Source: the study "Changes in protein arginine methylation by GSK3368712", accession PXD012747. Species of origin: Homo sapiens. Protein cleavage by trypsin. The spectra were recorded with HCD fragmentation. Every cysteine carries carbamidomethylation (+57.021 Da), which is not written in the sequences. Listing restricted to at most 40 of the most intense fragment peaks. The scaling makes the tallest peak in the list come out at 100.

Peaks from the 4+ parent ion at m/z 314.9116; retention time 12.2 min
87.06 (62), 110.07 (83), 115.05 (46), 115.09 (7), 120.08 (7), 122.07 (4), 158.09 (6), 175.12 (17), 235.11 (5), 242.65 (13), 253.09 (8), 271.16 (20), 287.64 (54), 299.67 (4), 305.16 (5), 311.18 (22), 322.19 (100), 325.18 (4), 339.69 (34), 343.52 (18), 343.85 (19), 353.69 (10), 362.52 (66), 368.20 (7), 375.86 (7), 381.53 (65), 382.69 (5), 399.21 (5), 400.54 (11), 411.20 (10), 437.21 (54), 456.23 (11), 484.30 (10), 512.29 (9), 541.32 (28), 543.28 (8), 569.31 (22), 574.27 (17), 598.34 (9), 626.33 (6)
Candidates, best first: {"GGGGGR[Methyl]GGLHDFR": 0.99}
Theoretical neutral mass: 1255.6170 Da; Precursor mass error: +0.2 ppm; Matched intensity: 73%; Bonds covered: 9 of 12; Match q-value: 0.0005; Source protein: Splicing factor, proline- and glutamine-rich (SFPQ, P23246); Protein's organism: Homo sapiens; Precursor neutral mass: 1255.617 Da; Residues the ladder does not order: G5-R6, G7-L9
Matched peaks: {"175.12": "y1", "322.19": "y2", "437.21": "y3", "574.27": "y4", "287.64": "y4^2", "343.52": "y9^3", "543.28": "y10^2", "362.52": "y10^3", "381.53": "y11^3", "400.54": "y12^3", "115.05": "b2", "456.23": "b6", "158.09": "y1-17", "305.16": "y2-17", "87.06": "a2", "253.09": "int(HD)", "110.07": "imm. H", "120.08": "imm. F", "343.85": "y9^3 iso1"}